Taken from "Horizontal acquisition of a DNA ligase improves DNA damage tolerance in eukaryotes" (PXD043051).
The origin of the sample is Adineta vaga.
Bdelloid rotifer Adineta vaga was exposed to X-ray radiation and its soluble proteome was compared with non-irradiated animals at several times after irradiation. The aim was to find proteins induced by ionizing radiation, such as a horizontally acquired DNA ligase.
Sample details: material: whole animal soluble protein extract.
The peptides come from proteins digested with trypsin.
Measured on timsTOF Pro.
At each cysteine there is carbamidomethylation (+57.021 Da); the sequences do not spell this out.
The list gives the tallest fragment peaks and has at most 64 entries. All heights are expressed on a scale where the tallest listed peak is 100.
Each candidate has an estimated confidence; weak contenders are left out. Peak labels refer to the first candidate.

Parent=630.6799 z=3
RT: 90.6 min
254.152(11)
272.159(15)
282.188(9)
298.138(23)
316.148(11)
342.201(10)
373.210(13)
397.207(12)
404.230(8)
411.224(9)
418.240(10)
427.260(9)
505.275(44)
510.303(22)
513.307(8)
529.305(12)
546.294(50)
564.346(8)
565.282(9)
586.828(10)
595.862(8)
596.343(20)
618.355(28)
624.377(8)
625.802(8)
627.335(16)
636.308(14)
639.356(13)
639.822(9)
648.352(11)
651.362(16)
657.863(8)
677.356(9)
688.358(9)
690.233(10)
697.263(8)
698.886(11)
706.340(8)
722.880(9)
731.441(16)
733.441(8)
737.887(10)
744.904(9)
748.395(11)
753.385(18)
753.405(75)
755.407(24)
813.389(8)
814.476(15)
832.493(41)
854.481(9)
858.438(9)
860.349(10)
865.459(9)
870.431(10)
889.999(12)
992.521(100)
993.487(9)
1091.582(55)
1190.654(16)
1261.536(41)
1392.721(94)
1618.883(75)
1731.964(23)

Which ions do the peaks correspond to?
- y3 +DRK, 418.24
- y4 +S, 505.28
- y5 +L, 618.36
- y6 +L, 731.44
- y7 +T, 832.49
- y8 +C, 992.52
- y9 +V, 1091.58
- y9(2+), 546.29
- y10 +V, 1190.65
- y11(2+) +S, 639.36
- y12 +D, 1392.72
- y13(2+) +I, 753.41
- y14 +L, 1618.88
- y15 +L, 1731.96
- b3 +GTL, 272.16
- y7-H2O, 814.48
- y10-H2O(2+), 586.83
- y12-NH3(2+), 688.36
- b3-H2O, 254.15
- int. IDS-H2O, 298.14
- int. IDS, 316.15
- int. LID, 342.20

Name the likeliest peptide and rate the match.
GTLLIDSVVCTLLSDRK
Reliability: 0.90

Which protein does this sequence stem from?
Choline/ethanolamine kinase (XAT740_LOCUS36014, A0A815NJB1, Adineta ricciae), residues 104 to 120; it is shared, with other genes numbering 2.

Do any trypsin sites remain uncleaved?
1, located after R16.

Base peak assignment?
The peak at m/z 992.521 is the ion y8, which here means the last 8 residues (CTLLSDRK), charge 1+.

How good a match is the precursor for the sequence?
The error is -6.0 ppm relative to the theoretical m/z of 630.6837.